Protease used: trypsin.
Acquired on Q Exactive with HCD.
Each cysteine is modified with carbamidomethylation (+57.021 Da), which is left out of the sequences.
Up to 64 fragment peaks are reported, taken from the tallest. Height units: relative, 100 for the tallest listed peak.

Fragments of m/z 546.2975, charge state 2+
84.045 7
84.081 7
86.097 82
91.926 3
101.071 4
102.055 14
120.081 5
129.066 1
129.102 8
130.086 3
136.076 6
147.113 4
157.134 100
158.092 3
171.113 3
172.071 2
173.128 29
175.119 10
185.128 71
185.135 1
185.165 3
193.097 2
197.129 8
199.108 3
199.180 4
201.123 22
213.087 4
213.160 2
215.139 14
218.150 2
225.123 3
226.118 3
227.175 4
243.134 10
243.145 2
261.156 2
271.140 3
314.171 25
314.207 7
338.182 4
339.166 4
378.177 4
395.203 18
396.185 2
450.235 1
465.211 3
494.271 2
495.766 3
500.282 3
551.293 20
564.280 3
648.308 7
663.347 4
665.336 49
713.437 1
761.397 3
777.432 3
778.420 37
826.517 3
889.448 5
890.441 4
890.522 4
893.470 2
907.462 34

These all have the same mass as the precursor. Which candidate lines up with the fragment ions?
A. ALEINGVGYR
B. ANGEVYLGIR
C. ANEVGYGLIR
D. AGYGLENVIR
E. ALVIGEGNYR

Selected: A, ALEINGVGYR.

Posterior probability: 99%
Fragment matches:
  157.134 a2
  86.097 immonium L/I
  185.128 b2
  665.336 y6
  778.420 y7
  907.462 y8
  314.171 b3
  551.293 y5
  395.203 y3
  215.139 int(LE-CO)
  102.055 immonium E
  175.119 y1
  243.134 int(LE)
  648.308 y6-NH3
  84.045 immonium E-H2O
  136.076 immonium Y
  889.448 y8-H2O
  378.177 y3-NH3
  890.441 y8-NH3
  338.182 y2
  158.092 y1-NH3
  225.123 int(LE-H2O)
  271.140 int(NGV)
  761.397 y7-NH3
  494.271 y4
  172.071 int(NG)
Further peaks fit a co-eluting peptide: TVILVVGM[Oxidation]NK (2+), giving y1 147.113, b2 201.123, y2 261.156, b3 314.207, y4 465.211, y5 564.280, y6 663.347